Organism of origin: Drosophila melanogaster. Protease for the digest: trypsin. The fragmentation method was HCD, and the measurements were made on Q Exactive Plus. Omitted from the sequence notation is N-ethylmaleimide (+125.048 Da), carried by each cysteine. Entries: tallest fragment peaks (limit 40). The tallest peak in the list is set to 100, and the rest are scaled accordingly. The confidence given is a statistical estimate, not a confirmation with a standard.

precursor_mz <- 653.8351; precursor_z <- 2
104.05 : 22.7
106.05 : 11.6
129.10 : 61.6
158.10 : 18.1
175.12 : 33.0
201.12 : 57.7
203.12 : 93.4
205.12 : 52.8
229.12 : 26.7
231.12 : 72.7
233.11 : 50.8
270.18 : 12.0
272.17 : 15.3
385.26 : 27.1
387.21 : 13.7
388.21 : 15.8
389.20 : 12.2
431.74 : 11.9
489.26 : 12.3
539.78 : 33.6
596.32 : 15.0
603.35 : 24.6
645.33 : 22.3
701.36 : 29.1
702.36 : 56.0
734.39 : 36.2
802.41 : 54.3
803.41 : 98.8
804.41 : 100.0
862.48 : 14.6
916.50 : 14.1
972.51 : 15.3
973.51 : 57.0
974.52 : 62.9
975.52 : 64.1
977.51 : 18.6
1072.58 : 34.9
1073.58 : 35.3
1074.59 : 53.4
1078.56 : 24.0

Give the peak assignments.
[(175.12, "y1"), (603.35, "y5"), (734.39, "y6"), (862.48, "y7"), (431.74, "y7++"), (977.51, "y8"), (489.26, "y8++"), (1078.56, "y9"), (539.78, "y9++"), (596.32, "y10++"), (229.12, "b2"), (201.12, "a2"), (104.05, "immonium M")]

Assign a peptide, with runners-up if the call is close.
DITDKMSLLDR (0.99)

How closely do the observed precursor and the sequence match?
Calculated m/z 653.8372 implies an error of -3.2 ppm.